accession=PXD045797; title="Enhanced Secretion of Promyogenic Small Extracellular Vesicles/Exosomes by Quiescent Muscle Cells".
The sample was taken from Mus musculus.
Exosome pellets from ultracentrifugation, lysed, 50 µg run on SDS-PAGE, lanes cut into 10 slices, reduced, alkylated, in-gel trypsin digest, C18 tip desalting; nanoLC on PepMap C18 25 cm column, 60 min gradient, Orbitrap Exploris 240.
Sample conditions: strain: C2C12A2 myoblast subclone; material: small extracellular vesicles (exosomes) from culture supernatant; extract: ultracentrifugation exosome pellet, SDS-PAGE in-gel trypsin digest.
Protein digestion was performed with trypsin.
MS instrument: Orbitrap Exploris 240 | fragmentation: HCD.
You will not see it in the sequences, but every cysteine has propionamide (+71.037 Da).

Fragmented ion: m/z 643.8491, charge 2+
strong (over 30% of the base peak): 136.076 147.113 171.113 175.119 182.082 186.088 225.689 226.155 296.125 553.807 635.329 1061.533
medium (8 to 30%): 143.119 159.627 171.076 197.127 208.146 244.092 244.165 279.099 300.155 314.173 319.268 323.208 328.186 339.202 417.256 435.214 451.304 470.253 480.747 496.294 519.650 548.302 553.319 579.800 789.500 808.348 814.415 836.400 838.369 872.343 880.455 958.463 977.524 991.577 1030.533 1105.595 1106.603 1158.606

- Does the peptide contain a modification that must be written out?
  No modification to report.

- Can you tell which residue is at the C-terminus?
  Y = tyrosine.

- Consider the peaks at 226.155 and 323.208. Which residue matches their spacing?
  The interval measures 97.053 and matches proline (P), residue mass 97.053.

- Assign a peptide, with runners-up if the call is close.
  KPPKPQLMANY
Chance of being right: 99%

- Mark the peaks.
  imm(Y) at 136.076, y1 at 182.082, internal-AN at 186.088, b2-H2O at 208.146, b2 at 226.155, y2-NH3 at 279.099, y2 at 296.125, b3 at 323.208, internal-PQL at 339.202, b4 at 451.304, b9++ at 496.294, b10++ at 553.319, y10++ at 579.800, b7 at 789.500, y7 at 836.400, b9 at 991.577, y9 at 1061.533, y10 at 1158.606

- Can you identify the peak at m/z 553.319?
  The peak at m/z 553.319 belongs to b10++, i.e. the first 10 residues (KPPKPQLMAN), charge 2+.

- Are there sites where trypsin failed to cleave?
  No missed cleavages.